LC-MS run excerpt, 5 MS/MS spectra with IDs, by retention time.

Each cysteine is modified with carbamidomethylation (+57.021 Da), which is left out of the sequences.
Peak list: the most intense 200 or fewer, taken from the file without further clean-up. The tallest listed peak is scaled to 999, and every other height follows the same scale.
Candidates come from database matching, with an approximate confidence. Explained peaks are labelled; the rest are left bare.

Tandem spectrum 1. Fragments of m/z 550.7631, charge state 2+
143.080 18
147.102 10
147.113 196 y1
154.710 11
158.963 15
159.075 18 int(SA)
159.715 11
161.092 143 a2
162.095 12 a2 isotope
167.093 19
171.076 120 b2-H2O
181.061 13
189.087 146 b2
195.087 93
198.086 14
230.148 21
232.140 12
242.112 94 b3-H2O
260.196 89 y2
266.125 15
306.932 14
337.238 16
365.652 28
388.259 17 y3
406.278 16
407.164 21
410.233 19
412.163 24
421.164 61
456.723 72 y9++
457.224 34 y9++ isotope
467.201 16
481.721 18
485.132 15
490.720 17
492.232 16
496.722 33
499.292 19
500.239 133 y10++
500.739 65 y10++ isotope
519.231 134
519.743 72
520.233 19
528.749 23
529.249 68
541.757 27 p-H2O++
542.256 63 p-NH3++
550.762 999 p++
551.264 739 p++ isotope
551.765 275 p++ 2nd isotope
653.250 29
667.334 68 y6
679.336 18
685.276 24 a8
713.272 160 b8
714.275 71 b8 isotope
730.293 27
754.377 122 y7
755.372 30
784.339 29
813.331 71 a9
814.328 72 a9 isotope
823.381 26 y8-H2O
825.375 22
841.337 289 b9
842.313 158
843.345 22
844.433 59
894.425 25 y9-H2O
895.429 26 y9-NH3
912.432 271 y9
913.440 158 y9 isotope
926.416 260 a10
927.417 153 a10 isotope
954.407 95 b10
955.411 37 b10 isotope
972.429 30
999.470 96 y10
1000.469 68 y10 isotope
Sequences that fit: {"TSASSGAEQIK, carrying a sodium ion in place of a proton (+21.982 Da) at an undetermined site": "strong"}

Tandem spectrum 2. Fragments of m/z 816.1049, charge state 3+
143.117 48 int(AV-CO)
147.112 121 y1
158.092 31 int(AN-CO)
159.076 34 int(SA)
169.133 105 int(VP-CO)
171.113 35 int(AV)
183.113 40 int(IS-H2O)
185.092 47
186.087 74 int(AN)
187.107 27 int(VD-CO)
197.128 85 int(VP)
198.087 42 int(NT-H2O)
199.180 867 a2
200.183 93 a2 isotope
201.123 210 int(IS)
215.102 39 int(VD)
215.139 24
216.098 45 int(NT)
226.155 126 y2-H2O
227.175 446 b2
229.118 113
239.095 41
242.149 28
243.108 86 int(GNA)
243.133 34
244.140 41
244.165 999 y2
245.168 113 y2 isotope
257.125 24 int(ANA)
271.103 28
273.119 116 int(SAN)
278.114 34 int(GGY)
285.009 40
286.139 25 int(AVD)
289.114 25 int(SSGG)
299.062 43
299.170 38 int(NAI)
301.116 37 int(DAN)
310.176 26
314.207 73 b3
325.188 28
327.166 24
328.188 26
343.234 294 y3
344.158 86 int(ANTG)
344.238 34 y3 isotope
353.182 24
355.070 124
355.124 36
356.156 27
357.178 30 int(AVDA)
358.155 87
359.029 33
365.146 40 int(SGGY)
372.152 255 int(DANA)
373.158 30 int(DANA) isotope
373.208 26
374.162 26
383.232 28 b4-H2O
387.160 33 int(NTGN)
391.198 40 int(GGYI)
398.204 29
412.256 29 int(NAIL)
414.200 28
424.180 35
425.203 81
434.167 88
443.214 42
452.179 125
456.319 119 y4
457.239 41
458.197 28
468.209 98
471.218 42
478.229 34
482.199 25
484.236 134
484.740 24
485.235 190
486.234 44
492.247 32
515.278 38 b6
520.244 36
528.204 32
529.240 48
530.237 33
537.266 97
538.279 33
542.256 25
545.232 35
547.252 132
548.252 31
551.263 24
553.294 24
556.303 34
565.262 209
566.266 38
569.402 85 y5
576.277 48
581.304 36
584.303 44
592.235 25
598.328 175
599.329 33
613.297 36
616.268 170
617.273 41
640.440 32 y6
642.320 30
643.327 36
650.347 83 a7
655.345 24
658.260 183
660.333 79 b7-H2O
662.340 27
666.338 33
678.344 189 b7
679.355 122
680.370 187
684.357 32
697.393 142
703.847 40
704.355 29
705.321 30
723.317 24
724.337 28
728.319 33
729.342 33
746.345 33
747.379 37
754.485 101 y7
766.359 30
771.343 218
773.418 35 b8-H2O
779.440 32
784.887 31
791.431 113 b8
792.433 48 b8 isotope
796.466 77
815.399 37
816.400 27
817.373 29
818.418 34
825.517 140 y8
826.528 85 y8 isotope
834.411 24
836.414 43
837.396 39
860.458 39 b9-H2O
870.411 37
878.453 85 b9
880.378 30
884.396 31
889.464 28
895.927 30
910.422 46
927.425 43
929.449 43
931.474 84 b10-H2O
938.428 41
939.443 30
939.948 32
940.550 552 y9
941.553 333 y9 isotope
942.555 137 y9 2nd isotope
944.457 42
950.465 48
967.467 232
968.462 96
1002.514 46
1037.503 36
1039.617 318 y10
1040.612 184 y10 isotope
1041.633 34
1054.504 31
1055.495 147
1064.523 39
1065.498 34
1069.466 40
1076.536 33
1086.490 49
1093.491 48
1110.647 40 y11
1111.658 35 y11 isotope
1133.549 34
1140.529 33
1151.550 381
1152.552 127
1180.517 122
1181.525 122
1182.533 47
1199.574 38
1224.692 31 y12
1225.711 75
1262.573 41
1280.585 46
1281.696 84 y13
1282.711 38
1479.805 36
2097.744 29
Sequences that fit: {"IISSGGYISANTGNAVDANAILVPK isolated at M+1": "very strong"}
PTMs: none | Chemical formula: C107H177N29O36

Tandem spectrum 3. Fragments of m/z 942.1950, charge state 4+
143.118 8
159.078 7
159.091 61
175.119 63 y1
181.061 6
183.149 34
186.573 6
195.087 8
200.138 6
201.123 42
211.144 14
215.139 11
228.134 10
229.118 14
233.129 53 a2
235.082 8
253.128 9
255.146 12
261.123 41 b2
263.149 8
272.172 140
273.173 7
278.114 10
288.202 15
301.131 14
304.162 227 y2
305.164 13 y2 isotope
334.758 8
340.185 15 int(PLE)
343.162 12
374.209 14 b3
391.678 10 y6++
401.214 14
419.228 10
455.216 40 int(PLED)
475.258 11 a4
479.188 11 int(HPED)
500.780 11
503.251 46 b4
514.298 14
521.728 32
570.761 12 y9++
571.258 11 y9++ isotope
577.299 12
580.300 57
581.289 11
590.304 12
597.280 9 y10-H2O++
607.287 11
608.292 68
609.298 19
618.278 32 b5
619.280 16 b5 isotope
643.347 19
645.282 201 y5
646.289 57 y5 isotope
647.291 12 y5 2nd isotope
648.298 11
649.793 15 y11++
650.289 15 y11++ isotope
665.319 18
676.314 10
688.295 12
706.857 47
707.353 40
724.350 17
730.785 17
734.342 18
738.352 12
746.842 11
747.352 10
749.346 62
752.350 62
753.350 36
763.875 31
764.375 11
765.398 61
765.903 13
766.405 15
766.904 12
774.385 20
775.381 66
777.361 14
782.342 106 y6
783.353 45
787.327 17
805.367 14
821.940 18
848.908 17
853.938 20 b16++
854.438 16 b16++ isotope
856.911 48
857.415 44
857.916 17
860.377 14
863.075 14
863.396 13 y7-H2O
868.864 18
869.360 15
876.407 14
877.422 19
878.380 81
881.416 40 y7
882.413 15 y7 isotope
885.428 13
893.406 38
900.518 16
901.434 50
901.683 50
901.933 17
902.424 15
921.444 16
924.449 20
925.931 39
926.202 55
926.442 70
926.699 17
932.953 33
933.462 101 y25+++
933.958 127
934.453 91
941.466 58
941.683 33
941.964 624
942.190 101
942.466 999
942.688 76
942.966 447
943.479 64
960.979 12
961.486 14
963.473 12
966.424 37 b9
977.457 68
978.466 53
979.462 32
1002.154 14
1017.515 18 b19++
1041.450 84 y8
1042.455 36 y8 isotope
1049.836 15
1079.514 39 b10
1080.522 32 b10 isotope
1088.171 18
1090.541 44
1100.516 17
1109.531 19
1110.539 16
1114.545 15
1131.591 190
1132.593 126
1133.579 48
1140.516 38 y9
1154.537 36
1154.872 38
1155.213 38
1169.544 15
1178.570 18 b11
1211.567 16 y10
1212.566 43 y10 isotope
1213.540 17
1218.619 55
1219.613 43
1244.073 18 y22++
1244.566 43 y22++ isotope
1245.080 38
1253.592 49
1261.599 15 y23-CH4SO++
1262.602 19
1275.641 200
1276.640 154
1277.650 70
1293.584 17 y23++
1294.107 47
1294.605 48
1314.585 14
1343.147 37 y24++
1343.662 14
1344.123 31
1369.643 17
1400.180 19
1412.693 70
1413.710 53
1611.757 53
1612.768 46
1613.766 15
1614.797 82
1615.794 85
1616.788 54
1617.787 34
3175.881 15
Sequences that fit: {"YPLEDGSGFLVVATTRPETM(+15.99)LGDSAVCVHPEDER isolated at M+2": "very strong"}
PTMs: oxidation on M20 | Chemical formula: C161H251N43O57S2

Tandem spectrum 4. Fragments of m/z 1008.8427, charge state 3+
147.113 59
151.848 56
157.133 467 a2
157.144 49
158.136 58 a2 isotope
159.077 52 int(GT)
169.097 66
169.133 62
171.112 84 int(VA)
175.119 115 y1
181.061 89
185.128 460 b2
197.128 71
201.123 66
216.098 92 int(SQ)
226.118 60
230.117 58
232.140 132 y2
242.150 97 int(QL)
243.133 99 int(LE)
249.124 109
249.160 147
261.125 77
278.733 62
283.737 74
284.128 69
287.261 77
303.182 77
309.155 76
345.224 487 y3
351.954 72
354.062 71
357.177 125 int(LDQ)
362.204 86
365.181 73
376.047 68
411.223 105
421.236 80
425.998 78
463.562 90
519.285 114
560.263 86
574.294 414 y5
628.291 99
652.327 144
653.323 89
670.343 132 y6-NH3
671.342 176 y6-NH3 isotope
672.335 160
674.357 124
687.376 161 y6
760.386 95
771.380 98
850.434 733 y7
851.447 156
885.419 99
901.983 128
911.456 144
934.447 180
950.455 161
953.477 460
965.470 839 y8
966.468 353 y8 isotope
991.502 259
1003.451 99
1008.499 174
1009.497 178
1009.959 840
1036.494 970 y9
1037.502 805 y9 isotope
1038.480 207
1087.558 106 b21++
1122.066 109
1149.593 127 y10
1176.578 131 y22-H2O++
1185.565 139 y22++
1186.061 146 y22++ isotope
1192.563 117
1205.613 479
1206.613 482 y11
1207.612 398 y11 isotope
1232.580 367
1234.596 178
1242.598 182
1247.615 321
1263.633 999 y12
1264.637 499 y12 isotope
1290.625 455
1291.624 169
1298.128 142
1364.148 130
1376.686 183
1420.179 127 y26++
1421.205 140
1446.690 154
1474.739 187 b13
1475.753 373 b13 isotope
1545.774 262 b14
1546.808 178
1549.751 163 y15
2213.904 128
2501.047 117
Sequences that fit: {"AILDQLEGTRDYVASQGGLADYINDIGR isolated at M+1": "strong"}
PTMs: none | Chemical formula: C130H207N37O46

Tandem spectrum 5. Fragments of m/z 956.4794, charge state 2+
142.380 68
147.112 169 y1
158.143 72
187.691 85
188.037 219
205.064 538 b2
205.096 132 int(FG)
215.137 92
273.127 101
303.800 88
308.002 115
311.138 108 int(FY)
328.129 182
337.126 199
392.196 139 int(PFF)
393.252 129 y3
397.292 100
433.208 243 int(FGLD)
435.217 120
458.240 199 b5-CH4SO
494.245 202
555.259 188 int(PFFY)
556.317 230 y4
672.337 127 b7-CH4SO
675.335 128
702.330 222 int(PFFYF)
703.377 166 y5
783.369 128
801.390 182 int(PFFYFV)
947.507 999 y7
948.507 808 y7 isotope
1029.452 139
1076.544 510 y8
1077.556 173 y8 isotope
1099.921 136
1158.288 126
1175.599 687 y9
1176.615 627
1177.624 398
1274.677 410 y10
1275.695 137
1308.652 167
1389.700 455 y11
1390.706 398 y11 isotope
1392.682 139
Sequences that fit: {"GM(+15.99)FGLDVVEPFFYFVK isolated at M+1": "very strong"}
PTMs: oxidation on M2 | Chemical formula: C95H131N17O23S

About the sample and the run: Conditions of this sample: organism: Bdellovibrio bacteriovorus; material: cells; extract: whole cell extract; method: Q Exactive, HCD, 120 min gradient. The protease here was trypsin. Fragmented using HCD.